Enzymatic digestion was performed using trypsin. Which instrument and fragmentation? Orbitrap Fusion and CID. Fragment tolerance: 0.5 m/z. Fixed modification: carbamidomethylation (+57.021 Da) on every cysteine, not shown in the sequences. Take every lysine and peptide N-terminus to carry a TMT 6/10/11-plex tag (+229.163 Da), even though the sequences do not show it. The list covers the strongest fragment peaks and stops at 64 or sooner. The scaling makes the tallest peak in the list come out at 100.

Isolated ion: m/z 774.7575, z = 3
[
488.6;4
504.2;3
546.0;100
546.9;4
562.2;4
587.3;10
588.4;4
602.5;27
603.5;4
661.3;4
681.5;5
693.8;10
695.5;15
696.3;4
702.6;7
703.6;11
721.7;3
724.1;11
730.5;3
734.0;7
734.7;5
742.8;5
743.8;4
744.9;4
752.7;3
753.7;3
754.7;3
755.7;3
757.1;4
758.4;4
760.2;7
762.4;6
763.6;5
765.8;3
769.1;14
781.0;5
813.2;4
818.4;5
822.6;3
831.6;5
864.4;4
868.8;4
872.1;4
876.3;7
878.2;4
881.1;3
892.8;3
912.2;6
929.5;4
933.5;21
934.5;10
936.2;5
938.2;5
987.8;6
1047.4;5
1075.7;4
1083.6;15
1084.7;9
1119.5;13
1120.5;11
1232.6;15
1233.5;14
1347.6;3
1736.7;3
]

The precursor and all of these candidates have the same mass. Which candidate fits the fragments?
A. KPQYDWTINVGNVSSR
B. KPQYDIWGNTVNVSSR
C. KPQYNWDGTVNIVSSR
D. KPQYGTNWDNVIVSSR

B - KPQYDIWGNTVNVSSR. Matches (b and y ions) = 11 for A, 21 for B, 12 for C and 10 for D.

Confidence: very high
Peak identities:
- 546.0: b5^2
- 562.2: y5
- 587.3: b1
- 588.4: b1 13C
- 602.5: b6^2
- 661.3: y6
- 695.5: b7^2
- 724.1: b8^2
- 755.7: y13^2
- 762.4: y7
- 769.1: prec-18^3
- 781.0: b9^2
- 831.6: b10^2
- 876.3: y8
- 881.1: b11^2
- 933.5: y9
- 934.5: y9 13C
- 938.2: b12^2
- 1119.5: y10
- 1120.5: y10 13C
- 1232.6: y11
- 1233.5: y11 13C
- 1347.6: y12